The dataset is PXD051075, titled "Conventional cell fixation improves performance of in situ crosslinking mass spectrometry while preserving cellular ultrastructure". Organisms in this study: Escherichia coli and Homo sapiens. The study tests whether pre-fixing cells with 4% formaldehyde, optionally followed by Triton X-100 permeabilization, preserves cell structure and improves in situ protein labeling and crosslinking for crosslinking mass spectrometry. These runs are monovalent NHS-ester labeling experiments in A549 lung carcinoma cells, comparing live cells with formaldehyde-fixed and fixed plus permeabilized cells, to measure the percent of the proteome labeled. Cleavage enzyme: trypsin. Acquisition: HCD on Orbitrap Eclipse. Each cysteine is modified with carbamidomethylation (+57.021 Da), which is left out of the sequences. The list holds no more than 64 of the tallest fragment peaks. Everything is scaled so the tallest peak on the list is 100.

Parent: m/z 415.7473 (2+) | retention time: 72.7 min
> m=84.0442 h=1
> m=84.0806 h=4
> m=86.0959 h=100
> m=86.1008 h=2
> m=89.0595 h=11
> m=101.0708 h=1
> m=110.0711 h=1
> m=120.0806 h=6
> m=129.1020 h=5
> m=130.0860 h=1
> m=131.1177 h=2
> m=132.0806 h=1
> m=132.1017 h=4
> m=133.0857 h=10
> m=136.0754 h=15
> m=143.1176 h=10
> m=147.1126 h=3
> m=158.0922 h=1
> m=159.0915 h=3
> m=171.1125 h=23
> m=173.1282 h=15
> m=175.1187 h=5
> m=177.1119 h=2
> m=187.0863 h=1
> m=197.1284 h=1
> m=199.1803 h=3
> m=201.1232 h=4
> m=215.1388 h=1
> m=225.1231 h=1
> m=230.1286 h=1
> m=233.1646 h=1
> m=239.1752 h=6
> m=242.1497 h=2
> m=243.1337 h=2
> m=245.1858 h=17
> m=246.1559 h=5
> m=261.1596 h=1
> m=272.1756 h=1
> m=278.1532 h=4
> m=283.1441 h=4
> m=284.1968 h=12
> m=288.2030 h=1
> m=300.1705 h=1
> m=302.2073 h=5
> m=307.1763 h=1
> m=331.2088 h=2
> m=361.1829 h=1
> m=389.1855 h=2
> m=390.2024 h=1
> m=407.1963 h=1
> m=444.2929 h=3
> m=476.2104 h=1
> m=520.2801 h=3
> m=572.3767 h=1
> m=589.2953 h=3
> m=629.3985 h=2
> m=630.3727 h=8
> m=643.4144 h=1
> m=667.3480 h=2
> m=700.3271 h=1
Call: TVWLVGR (prob. 0.95)
PTMs: none
Chemical formula: C39H63N11O9
Source protein: NADPH:adrenodoxin oxidoreductase, mitochondrial (FDXR, P22570)
Position in protein: 222-228
Observed mass: 829.480 Da
Residues whose order the peaks leave open: T1-V2, V5-G6
Identified fragments: imm(L/I) = 86.0959, y1-17 = 158.0922, imm(W) = 159.0915, a2 = 173.1282, y1 = 175.1187, b2 = 201.1232, int. WL-28 = 272.1756, int. WL = 300.1705, y5-17(2+) = 307.1763, y3 = 331.2088, y4 = 444.2929, y5 = 630.3727